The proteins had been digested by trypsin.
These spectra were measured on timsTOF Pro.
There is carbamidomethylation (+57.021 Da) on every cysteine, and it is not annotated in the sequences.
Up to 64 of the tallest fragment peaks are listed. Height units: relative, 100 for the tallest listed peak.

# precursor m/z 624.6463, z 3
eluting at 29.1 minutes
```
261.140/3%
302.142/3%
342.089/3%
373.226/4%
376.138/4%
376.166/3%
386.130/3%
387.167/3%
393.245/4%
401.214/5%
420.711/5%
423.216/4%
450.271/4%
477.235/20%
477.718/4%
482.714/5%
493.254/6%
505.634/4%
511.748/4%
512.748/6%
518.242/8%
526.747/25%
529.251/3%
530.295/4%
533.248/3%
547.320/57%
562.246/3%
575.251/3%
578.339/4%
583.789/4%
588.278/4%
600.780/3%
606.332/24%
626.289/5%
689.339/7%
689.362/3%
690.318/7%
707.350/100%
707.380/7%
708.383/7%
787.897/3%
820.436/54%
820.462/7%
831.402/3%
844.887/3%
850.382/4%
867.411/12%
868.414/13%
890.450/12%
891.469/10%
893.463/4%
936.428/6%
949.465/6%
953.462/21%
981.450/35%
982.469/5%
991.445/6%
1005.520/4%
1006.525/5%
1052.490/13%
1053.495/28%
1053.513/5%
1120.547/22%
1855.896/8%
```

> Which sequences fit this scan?
VAQHGITCNAICPGFVK
Match confidence: confident
Other possibilities: nothing close

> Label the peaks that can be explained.
393.245  y3
401.214  internal-PGFV
450.271  y4
482.714  b9-NH3^2+
493.254  b5
518.242  b10-NH3^2+
526.747  b10^2+
530.295  y5-NH3
547.320  y5
578.339  a6
606.332  b6
689.362  b7-H2O
690.318  y6-NH3
707.350  y6
707.380  b7
820.436  y7
850.382  b8-NH3
867.411  b8
868.414  b8 isotope
891.469  y8
953.462  a9
981.450  b9
1005.520  y9
1006.525  y9 isotope
1052.490  b10